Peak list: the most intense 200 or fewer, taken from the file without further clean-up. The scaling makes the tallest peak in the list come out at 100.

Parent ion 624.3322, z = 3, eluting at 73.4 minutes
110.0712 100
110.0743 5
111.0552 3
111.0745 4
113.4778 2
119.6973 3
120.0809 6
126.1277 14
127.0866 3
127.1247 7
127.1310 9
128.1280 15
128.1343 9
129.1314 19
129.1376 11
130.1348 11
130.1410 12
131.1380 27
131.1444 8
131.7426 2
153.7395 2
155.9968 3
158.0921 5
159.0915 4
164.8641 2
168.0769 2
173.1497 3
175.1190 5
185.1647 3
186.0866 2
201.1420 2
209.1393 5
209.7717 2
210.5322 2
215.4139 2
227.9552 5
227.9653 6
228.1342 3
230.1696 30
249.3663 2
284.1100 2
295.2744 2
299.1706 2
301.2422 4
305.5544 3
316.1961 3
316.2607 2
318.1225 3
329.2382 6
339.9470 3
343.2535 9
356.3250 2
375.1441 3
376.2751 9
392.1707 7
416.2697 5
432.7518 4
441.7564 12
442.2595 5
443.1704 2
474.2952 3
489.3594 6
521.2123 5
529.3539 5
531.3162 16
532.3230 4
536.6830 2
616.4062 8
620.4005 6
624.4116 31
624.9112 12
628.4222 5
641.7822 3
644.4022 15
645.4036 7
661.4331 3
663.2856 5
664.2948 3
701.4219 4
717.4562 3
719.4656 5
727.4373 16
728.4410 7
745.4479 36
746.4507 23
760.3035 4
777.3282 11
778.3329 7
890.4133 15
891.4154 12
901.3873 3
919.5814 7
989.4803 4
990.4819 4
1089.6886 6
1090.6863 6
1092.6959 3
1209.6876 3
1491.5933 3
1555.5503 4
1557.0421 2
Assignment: [TMT6plex]-LMGITHVLNAAEGC[Carbamidomethyl]R (99%)
Modifications: a TMT 6/10/11-plex tag on the N-terminus and carbamidomethylation on C14
Elemental formula: C76[13C]4H136N23[15N]O23S2
Theoretical neutral mass: 1869.9756 Da
Precursor error: -0.4 ppm
Bond coverage: 13 of 14
Order not shown by the fragments: none
Annotation: 175.1190 [y1] | 168.0769 [y2++] | 392.1707 [y3] | 521.2123 [y4] | 663.2856 [y6] | 777.3282 [y7] | 890.4133 [y8] | 989.4803 [y9] | 343.2535 [b1] | 474.2952 [b2] | 531.3162 [b3] | 644.4022 [b4] | 745.4479 [b5] | 441.7564 [b6++] | 158.0921 [y1-NH3] | 318.1225 [y2-NH3] | 375.1441 [y3-NH3] | 760.3035 [y7-NH3] | 727.4373 [b5-H2O] | 432.7518 [b6-H2O++] | 616.4062 [a4] | 717.4562 [a5] | 186.0866 [internal NA] | 228.1342 [internal LN] | 299.1706 [internal LNA] | 110.0712 [immonium H] | 230.1696 [cleaved tag] | 126.1277 [tag reporter] | 127.1247 [tag reporter] | 127.1310 [tag reporter] | 128.1280 [tag reporter] | 128.1343 [tag reporter] | 129.1314 [tag reporter] | 129.1376 [tag reporter] | 130.1348 [tag reporter] | 130.1410 [tag reporter] | 131.1380 [tag reporter] | 131.1444 [tag reporter] | 111.0745 [immonium H M+1] | 442.2595 [b6++ M+1] | 532.3230 [b3 M+1] | 645.4036 [b4 M+1] | 664.2948 [y6 M+1] | 728.4410 [b5-H2O M+1] | 746.4507 [b5 M+1] | 778.3329 [y7 M+1] | 891.4154 [y8 M+1] | 990.4819 [y9 M+1]

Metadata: In terms of species, the sample is from Drosophila melanogaster. Sample details: material: embryos; time: 18-24 h after egg laying; extract: anti-HA immunoprecipitation; mixed conditions: BRWD3-HA IP and Oregon-R control IP, 3 replicates each. The peptides result from digestion with trypsin. Instrument: Orbitrap Fusion; fragmentation: HCD.